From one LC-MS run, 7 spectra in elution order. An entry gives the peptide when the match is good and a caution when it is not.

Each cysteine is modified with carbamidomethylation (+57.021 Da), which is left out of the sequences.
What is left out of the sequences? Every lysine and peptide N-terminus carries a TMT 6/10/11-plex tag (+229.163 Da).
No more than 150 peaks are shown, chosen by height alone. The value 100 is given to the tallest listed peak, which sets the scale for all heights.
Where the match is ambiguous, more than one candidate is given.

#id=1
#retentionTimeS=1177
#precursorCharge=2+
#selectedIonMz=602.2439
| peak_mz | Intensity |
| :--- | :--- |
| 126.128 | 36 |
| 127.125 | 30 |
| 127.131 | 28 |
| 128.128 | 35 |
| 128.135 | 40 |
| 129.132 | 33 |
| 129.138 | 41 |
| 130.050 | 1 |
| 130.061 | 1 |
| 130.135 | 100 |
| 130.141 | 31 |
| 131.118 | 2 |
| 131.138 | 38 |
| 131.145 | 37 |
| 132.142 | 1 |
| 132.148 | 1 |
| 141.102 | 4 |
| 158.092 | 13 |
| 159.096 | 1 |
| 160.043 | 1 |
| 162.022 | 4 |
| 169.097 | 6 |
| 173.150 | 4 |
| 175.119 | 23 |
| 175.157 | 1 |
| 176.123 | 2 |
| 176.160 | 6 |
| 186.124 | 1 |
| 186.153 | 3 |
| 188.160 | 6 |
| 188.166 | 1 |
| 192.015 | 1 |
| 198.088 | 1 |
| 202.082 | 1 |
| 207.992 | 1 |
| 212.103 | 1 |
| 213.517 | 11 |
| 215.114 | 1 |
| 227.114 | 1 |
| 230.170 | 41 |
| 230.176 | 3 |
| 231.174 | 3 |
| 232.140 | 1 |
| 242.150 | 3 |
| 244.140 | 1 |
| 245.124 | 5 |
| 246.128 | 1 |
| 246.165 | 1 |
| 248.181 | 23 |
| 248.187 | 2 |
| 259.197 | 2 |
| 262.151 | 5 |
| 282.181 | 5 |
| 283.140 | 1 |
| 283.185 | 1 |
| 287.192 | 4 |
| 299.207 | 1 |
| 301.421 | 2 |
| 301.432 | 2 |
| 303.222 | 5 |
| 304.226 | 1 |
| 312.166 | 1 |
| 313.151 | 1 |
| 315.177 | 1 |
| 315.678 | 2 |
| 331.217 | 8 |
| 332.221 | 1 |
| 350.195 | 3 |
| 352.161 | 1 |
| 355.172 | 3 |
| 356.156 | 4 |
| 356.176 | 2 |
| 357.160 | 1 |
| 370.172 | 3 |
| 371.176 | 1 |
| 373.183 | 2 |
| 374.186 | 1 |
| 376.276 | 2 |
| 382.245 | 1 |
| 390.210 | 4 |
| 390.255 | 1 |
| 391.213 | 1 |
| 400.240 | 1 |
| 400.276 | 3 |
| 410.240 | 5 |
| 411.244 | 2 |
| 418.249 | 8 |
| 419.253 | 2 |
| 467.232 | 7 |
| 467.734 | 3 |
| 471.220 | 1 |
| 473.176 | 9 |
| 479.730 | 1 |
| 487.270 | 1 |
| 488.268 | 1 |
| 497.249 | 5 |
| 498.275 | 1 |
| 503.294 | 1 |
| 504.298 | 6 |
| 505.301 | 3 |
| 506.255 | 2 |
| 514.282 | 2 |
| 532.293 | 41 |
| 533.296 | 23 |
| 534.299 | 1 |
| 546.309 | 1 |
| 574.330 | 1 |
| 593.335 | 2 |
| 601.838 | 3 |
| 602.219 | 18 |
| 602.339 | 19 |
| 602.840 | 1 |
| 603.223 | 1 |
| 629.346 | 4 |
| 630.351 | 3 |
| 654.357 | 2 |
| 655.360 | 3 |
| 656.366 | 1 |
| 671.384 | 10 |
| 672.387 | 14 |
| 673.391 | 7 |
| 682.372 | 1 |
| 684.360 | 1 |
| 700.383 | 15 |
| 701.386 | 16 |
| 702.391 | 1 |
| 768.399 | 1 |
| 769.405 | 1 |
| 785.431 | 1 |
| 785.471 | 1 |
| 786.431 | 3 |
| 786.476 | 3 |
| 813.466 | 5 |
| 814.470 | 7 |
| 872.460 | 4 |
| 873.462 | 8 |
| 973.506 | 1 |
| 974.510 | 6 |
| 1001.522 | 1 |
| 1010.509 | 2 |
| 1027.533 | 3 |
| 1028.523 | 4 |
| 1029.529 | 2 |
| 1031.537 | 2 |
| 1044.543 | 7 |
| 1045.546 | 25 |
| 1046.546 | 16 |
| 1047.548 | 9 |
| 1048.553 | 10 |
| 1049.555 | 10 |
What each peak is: no ion series assigned
Candidate peptides: not identified
Measured neutral mass: 1202.473 Da
Part of the spectrum fits: TSNPALQSR/2 at m/z 601.84, with y1 175.119, y2 262.151, y3 390.210, b2 418.249, y4 503.294, b3 532.293, y5 574.330, b4 629.346, y6 671.384, b5 700.383, y7 785.431, b6 813.466, y8 872.460

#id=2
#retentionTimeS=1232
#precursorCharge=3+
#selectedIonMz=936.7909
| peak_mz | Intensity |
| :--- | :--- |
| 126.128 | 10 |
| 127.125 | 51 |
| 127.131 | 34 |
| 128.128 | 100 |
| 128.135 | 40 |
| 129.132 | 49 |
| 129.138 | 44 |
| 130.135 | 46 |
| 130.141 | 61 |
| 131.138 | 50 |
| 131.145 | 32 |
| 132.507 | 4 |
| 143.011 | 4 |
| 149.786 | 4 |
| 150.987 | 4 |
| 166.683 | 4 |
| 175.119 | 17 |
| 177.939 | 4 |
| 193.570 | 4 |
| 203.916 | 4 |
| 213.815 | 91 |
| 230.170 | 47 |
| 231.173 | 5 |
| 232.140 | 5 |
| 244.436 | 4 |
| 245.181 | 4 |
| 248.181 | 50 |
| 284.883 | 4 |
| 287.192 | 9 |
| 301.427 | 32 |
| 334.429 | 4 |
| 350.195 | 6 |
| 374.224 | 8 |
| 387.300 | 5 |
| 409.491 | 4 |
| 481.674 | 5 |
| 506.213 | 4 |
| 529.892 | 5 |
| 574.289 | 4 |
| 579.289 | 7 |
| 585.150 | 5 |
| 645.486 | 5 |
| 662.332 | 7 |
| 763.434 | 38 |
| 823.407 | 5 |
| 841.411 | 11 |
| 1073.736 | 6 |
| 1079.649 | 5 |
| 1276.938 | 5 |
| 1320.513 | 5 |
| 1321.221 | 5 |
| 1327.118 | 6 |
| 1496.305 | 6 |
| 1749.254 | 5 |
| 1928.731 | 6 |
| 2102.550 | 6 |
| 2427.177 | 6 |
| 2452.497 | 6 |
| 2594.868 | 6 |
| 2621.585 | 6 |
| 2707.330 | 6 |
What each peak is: no ion series assigned
Candidate peptides: no confident match
Measured neutral mass: 2807.351 Da

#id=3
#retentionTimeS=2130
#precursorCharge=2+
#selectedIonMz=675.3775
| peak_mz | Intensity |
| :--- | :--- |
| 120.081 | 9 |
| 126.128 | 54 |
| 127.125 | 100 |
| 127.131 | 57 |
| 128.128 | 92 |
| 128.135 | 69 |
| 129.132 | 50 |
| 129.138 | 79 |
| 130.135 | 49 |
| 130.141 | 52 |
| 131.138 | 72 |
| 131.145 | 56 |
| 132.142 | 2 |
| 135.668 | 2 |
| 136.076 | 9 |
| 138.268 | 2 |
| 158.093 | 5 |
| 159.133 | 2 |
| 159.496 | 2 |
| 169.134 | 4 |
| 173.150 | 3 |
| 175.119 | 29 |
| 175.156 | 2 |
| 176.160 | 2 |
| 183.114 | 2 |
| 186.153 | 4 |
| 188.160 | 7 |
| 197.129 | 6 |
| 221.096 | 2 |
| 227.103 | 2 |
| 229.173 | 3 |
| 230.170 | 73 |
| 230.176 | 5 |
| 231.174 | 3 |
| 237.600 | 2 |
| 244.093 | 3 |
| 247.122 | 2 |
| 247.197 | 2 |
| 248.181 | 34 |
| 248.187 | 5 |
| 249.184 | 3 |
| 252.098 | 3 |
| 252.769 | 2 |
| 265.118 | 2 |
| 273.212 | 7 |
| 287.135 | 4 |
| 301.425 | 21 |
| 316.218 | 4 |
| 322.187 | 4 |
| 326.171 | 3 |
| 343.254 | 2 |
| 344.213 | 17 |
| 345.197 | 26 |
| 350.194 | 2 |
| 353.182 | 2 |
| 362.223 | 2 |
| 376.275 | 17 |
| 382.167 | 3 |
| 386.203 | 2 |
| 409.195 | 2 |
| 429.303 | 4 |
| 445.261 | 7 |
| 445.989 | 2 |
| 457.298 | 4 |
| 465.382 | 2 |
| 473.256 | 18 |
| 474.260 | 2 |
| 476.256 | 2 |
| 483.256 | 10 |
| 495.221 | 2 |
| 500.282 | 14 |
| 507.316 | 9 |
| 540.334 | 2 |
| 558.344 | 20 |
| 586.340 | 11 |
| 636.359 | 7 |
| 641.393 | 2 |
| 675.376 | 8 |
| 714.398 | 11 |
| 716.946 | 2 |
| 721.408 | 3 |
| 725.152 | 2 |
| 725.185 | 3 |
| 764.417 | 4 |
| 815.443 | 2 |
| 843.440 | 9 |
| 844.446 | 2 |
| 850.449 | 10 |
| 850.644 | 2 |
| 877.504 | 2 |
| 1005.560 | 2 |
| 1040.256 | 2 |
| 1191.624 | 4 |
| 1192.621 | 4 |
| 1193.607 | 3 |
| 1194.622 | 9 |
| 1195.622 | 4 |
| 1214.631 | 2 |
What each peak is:
376.275  y1
507.316  y2
636.359  y3
764.417  y4
877.504  y5
1005.560  y6
345.197  b1
473.256  b2
586.340  b3
714.398  b4
843.440  b5
445.261  a2
558.344  a3
815.443  a5
675.376  parent^2
230.170  intact tag
126.128  tag reporter
127.125  tag reporter
127.131  tag reporter
128.128  tag reporter
128.135  tag reporter
129.132  tag reporter
129.138  tag reporter
130.135  tag reporter
130.141  tag reporter
131.138  tag reporter
131.145  tag reporter
132.142  tag reporter isotope
231.174  intact tag isotope
474.260  b2 isotope
844.446  b5 isotope
Candidate peptides: {"DQLQEMK": 0.90}
Modified residues: only the fixed ones; Molecular formula: C52[13C]8H102N12[15N]2O18S; Theoretical neutral mass: 1348.7426 Da; Organism: Mus musculus; Measured neutral mass: 1348.740 Da

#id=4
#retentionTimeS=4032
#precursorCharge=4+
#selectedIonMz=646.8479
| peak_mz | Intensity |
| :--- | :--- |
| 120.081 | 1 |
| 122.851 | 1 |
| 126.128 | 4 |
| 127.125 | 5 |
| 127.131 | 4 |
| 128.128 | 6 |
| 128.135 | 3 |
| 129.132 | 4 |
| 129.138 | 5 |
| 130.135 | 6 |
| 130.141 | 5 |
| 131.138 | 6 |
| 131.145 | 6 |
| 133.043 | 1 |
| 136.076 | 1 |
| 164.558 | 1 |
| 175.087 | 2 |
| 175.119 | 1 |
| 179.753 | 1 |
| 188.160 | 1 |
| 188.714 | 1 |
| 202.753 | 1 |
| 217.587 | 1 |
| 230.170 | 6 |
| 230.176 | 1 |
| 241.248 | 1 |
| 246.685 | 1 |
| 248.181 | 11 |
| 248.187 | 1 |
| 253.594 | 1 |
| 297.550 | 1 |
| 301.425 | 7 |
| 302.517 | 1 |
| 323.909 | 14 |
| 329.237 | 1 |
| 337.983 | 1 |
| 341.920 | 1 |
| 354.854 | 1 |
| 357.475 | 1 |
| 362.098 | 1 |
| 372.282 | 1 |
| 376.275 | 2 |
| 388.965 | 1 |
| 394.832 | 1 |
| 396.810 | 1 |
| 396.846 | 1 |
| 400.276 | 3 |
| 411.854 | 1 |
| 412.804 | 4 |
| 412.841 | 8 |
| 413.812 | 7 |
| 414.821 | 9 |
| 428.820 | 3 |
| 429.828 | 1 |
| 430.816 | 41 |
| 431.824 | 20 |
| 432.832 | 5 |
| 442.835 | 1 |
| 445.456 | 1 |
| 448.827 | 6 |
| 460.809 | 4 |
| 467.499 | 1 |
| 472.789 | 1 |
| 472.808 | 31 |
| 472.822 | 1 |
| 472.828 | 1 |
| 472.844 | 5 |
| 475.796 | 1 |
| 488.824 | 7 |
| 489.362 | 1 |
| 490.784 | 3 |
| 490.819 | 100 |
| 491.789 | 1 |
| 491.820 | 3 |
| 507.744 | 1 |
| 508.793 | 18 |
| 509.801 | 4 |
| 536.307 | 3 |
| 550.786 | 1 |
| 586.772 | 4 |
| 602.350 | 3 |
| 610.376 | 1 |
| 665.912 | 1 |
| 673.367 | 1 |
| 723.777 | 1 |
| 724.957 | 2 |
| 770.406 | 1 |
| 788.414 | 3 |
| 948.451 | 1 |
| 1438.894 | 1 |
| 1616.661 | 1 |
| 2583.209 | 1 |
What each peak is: no ion series assigned
Candidate peptides: no peptide assigned
Measured neutral mass: 2583.362 Da

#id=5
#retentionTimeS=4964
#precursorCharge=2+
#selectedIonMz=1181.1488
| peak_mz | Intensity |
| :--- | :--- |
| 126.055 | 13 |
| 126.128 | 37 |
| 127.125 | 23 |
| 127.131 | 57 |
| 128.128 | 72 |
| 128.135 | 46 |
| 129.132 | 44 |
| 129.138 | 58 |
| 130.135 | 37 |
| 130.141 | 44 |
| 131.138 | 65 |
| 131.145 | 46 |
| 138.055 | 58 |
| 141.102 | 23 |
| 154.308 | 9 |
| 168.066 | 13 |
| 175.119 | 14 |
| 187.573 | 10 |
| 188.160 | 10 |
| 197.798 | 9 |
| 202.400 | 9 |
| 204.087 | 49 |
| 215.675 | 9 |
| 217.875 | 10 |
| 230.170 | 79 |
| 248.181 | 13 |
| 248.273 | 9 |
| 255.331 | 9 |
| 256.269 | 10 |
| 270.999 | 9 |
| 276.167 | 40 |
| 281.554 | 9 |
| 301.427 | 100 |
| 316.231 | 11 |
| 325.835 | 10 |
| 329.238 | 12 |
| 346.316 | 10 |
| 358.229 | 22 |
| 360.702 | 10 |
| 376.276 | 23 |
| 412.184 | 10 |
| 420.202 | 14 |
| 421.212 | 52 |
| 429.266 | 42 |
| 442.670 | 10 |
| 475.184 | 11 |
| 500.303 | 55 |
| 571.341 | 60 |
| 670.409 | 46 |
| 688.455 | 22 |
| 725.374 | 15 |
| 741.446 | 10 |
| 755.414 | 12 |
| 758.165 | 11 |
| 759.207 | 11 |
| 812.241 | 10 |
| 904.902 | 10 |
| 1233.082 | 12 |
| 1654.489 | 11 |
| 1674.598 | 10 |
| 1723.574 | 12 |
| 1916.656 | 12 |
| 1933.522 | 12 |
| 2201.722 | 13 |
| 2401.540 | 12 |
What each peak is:
376.276  y1
688.455  y5
358.229  b1
429.266  b2
500.303  b3
571.341  b4
670.409  b5
741.446  b6
475.184  PDFD internal
230.170  intact tag
126.128  tag reporter
127.125  tag reporter
127.131  tag reporter
128.128  tag reporter
128.135  tag reporter
129.132  tag reporter
129.138  tag reporter
130.135  tag reporter
130.141  tag reporter
131.138  tag reporter
131.145  tag reporter
Candidate peptides: {"QAAAVALTDEPDFDGAALK": 0.75, "other": 0.25}
Measured neutral mass: 2360.283 Da

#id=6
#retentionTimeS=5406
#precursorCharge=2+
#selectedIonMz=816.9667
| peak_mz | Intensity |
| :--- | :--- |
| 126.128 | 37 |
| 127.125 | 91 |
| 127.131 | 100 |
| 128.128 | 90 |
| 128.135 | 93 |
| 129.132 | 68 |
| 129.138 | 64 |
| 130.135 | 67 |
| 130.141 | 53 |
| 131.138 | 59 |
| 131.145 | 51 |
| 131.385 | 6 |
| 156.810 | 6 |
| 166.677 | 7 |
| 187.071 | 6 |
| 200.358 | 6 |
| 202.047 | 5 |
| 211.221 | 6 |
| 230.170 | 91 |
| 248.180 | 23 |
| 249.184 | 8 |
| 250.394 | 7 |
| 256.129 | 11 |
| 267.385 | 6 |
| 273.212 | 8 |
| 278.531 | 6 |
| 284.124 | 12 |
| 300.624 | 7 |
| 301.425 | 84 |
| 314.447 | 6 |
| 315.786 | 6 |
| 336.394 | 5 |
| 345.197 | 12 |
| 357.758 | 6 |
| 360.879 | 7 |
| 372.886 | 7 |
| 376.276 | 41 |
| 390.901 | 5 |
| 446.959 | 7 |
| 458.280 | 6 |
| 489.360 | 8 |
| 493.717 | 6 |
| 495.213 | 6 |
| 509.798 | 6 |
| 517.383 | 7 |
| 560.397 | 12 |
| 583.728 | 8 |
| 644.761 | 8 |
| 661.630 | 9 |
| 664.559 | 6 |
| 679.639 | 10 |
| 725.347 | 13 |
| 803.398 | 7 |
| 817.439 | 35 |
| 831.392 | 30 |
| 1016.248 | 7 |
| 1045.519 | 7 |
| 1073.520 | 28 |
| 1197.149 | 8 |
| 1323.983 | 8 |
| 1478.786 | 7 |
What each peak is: no ion series assigned
Candidate peptides: unknown
Measured neutral mass: 1631.919 Da

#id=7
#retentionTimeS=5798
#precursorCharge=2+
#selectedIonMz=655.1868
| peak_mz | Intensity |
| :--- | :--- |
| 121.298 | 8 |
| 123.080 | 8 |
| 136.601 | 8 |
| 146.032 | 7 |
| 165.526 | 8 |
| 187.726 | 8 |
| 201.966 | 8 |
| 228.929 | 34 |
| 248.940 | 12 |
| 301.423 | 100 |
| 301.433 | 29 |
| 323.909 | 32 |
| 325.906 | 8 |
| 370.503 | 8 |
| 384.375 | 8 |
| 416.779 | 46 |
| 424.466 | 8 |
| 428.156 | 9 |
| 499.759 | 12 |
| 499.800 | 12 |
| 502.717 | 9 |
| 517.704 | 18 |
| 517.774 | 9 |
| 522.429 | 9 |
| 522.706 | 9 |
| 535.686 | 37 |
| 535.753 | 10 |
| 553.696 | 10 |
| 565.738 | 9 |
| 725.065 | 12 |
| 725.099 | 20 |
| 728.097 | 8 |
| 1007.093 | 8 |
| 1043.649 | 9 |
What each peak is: no ion series assigned
Candidate peptides: unknown
Measured neutral mass: 1308.359 Da

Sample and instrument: Sample species: Mus musculus. Conditions of this sample: run type: fraction series; material: hippocampus; time: 12 months of age; extract: RIPA-insoluble fraction (8 M urea, 2% SDS); tmt mix: wild type and N40K transgenic; fraction: 34. Proteins were digested with trypsin. Note that the data were acquired on Q Exactive HF with HCD fragmentation.